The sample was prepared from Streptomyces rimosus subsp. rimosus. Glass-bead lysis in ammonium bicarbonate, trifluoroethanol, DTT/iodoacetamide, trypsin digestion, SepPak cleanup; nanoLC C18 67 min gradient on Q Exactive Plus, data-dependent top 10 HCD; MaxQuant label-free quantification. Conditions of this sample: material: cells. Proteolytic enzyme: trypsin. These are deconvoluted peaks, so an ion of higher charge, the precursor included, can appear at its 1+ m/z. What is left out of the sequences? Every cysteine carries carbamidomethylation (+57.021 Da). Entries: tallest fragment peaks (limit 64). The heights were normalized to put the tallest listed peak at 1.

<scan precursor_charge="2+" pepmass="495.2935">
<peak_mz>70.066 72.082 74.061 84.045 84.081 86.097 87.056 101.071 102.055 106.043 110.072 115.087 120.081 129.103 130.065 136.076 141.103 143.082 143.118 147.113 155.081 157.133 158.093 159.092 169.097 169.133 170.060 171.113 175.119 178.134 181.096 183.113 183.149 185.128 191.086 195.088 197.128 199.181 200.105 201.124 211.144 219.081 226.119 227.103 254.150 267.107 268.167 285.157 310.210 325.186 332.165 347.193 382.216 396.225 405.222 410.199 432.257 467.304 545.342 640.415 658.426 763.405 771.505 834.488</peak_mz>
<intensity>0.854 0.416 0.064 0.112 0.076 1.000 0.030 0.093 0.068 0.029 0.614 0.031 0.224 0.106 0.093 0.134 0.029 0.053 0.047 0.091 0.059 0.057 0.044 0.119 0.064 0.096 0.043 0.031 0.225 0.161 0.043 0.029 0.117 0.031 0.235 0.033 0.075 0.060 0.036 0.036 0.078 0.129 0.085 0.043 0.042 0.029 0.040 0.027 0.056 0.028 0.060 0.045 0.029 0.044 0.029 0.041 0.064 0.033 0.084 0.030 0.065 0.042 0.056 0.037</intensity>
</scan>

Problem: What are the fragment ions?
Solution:
  175.119 y1 +R
  432.257 y4 +GIS
  545.342 y5 +L
  658.426 y6 +I
  771.505 y7 +L
  219.081 b2 +SM
  332.165 b3 +L
  158.093 y1-17
  640.415 y6-18
  191.086 a2
  86.097 immonium L/I

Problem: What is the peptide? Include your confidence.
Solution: SMLILGISR (confidence 99%)

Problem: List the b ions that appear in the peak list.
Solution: b2 and b3.

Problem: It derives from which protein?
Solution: Transcriptional regulatory protein LiaR (liaR1, A0ABY3YTB6), residues 204 to 212.

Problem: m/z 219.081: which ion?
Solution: m/z 219.081 is b2: the first 2 residues (SM), charge 1+.